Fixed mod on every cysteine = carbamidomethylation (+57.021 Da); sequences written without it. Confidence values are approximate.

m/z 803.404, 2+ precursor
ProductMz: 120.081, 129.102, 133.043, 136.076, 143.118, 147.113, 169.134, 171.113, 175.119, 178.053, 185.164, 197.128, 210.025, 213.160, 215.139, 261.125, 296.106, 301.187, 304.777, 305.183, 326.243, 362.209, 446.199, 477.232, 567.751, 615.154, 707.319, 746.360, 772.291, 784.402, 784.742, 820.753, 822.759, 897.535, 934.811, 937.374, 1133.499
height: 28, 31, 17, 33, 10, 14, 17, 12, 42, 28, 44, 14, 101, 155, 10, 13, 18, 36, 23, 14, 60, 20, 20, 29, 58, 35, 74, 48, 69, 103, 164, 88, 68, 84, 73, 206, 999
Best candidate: VLLFPVDDTEDSQK
Assignment confidence: 99%
Backbone bonds with an ion: 8 of 13 | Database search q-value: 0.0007 | Measured neutral mass: 1604.793 Da
Peak assignments: [(120.081, "imm(F)"), (129.102, "y1-H2O+"), (147.113, "y1+"), (169.134, "PV-CO internal"), (185.164, "a2+"), (197.128, "PV internal"), (213.160, "b2+"), (326.243, "b3+"), (362.209, "y3+"), (477.232, "y4+"), (707.319, "y6+"), (937.374, "y8+"), (1133.499, "y10+")]

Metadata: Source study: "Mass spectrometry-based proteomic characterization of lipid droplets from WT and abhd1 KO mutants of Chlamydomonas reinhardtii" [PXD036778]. Taxon: Chlamydomonas reinhardtii. Sample details: material: isolated lipid droplets; treatment: nitrogen starvation; genotype: abhd1-1 knockout. Protein cleavage by trypsin. The mass spectrometer was Q Exactive HF.